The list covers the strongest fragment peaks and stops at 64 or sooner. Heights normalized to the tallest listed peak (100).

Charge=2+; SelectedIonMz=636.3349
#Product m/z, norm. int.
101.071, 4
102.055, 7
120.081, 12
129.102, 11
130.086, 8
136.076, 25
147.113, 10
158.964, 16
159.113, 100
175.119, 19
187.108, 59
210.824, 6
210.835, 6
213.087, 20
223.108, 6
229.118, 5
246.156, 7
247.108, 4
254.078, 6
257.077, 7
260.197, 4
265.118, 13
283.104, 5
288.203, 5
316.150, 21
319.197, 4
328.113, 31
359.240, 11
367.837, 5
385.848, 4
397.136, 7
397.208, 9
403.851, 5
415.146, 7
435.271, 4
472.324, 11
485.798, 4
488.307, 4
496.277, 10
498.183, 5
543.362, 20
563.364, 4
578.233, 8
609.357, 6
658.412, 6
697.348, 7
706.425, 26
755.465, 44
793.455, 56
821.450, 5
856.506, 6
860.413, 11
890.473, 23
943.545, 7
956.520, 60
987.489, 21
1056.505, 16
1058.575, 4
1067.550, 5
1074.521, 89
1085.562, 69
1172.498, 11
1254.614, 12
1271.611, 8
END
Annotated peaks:
- 175.119: y1
- 246.156: y2
- 359.240: y3
- 472.324: y4
- 543.362: y5
- 706.425: y6
- 793.455: y7
- 956.520: y8
- 1085.562: y9
- 187.108: b2
- 316.150: b3
- 1067.550: y9-H2O
- 159.113: a2
- 229.118: internal-VE
- 102.055: immonium E
- 136.076: immonium Y
Putative IDs:
1) SVEYSYALLAR (prob. 0.99)
PTMs: none; Formula: C58H90N14O18; Mass error: -0.4 ppm; Explained intensity: 49%; Bonds covered: 9 of 10; From protein: DUF373 family protein (NCAV_0927, A0A2K5AR73); Protein's organism: Candidatus Nitrosocaldus; Observed mass: 1270.655 Da

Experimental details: Derived from Candidatus Nitrosocaldus cavascurensis. The protein sample was treated with trypsin for digestion. Recorded on Q Exactive HF. Charge deconvolution was applied to those fragments whose charge was readable.